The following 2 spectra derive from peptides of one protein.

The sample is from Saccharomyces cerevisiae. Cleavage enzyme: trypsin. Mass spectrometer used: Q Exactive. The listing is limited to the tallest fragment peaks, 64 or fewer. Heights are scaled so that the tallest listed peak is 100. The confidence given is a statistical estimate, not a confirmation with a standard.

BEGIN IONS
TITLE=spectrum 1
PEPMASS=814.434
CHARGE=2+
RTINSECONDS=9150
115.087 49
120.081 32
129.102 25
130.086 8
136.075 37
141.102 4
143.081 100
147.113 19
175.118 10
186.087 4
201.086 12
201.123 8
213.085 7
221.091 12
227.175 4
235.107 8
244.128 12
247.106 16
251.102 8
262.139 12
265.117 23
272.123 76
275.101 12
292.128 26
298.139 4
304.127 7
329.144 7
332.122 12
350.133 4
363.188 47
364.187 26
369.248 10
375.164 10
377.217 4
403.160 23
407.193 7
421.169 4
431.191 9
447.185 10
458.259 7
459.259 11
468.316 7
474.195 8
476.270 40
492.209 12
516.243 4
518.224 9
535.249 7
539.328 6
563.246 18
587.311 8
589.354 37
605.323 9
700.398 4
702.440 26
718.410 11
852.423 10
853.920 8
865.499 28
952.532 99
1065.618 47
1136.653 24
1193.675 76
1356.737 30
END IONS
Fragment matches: 143.081 is b2 | 952.532 is y8 | 272.123 is b3 | 1193.675 is y11 | 115.087 is a2 | 363.188 is y3 | 1065.618 is y9 | 476.270 is y4 | 589.354 is y5 | 136.075 is imm(Y) | 1356.737 is y12 | 865.499 is y7 | 702.440 is y6 | 292.128 is internal YGA | 364.187 is internal ISY | 129.102 is y1-H2O | 1136.653 is y10 | 147.113 is y1 | 563.246 is b6 | 221.091 is internal YG | 262.139 is y2 | 492.209 is b5 | 332.122 is internal EYG-H2O | 201.086 is internal AE | 244.128 is a3 | 201.123 is internal IS | 474.195 is b5-H2O | 251.102 is internal SY | 130.086 is y1-NH3 | 458.259 is y4-H2O | 535.249 is a6 | 421.169 is internal AEYG | 350.133 is internal EYG | 227.175 is internal LL
Top candidate: AAEYGAISYLLLTDK
Est. probability: 0.99

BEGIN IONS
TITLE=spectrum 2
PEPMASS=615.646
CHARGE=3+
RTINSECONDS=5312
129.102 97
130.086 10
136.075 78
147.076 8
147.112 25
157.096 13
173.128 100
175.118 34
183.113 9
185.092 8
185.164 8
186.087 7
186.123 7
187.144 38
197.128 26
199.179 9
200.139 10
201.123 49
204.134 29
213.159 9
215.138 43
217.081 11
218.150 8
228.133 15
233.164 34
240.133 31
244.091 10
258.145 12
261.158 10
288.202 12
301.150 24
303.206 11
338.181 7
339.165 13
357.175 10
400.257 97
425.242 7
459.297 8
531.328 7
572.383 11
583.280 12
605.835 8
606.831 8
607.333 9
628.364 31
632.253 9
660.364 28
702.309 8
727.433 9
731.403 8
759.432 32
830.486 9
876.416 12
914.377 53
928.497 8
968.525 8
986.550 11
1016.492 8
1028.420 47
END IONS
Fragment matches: 129.102 is a2 | 400.257 is y4 | 628.364 is y6 | 240.133 is b3-H2O | 204.134 is y2 | 147.112 is y1 | 301.150 is internal SNV | 157.096 is b2 | 258.145 is b3 | 303.206 is y3 | 130.086 is y1-NH3 | 727.433 is y7 | 928.497 is y9 | 186.123 is y2-H2O
Top candidate: GVTVTDESGASNVDIPVGK
Est. probability: 0.99

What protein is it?
Protein DOM34 (DOM34, P33309).

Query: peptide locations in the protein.
GVTVTDESGASNVDIPVGK (85-103), AAEYGAISYLLLTDK (308-322).

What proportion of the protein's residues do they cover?
34 of 386 residues covered (9%).